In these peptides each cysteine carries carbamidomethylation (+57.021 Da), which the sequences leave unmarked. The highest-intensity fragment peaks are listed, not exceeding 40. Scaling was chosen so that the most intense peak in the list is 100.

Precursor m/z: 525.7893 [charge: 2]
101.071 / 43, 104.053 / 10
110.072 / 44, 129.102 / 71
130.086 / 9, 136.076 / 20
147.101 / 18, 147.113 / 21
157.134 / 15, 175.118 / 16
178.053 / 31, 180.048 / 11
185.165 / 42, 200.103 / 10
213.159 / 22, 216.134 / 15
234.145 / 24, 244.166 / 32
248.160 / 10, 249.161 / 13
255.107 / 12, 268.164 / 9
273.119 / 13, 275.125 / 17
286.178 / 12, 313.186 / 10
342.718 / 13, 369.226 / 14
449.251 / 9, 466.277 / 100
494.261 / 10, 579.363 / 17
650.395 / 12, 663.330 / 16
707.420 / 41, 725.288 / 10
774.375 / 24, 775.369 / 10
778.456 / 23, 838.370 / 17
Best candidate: GSQAGALPPPR, probability 0.99
Mods: none | Molecular formula: C45H75N15O14 | Error: +2.1 ppm | Explained intensity: 37% | Cleavages seen: 7 of 10 | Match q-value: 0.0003 | From protein: Uncharacterized protein (CHLRE_05g241900v5, A0A2K3DSJ4) | Location: 319-329 | Organism: Chlamydomonas reinhardtii | Observed mass: 1049.564 Da
Fragment assignments:
175.118 y1
369.226 y3
466.277 y4
579.363 y5
650.395 y6
707.420 y7
778.456 y8
273.119 b3
449.251 y4-NH3
255.107 b3-H2O
200.103 int AGA
313.186 int AGAL
101.071 immonium Q

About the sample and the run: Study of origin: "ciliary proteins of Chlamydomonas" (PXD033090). This one is from Chlamydomonas reinhardtii. Sample details: strain: 21gr (CC-1690, mt+); genotype: wild type; material: cilia. Digestion of the proteins employed trypsin. Peptides were fragmented with HCD and the spectra were recorded on Q Exactive HF.